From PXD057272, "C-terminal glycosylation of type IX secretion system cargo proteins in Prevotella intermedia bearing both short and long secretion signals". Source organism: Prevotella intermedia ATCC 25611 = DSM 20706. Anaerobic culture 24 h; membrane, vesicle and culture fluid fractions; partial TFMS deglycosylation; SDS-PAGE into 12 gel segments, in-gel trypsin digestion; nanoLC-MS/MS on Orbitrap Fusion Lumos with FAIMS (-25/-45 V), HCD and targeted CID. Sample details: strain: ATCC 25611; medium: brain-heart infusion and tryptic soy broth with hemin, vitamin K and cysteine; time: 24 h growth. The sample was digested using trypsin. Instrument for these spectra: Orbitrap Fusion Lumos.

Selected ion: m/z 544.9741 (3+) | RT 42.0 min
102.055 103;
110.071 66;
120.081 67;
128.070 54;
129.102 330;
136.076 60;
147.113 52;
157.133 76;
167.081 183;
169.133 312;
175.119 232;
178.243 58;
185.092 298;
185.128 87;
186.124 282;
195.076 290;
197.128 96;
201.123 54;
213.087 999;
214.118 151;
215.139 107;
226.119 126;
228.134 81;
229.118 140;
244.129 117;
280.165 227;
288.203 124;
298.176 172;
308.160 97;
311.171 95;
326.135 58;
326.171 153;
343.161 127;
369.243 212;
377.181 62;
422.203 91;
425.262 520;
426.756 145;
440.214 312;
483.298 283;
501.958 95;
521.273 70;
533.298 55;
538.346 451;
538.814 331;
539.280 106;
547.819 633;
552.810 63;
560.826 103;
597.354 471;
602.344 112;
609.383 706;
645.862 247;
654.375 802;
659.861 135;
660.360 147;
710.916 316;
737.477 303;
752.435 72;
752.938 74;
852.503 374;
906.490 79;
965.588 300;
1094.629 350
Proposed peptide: (+26)-EGLNVELDKAIHLR, probability 65%
Labelled peaks: {"102.055": "E immonium", "110.071": "H immonium", "128.070": "a1+", "157.133": "internal AI-CO", "175.119": "y1+", "185.092": "a2+", "185.128": "internal AI", "186.124": "internal NV-CO", "195.076": "b2-H2O+", "201.123": "internal VE-CO", "213.087": "b2+", "214.118": "internal NV", "228.134": "internal LN", "229.118": "internal VE", "244.129": "internal DK", "288.203": "y2+", "298.176": "a3+", "308.160": "b3-H2O+", "326.171": "b3+", "343.161": "internal NVE", "369.243": "y6++", "422.203": "b4-H2O+", "425.262": "y3+", "426.756": "y7++", "440.214": "b4+", "483.298": "y8++", "521.273": "b5-H2O+", "538.346": "y4+", "538.814": "y9-H2O++", "539.280": "b5+", "547.819": "y9++", "597.354": "y10++", "609.383": "y5+", "645.862": "y11-NH3++", "654.375": "y11++", "710.916": "y12++", "737.477": "y6+", "852.503": "y7+", "965.588": "y8+", "1094.629": "y9+"}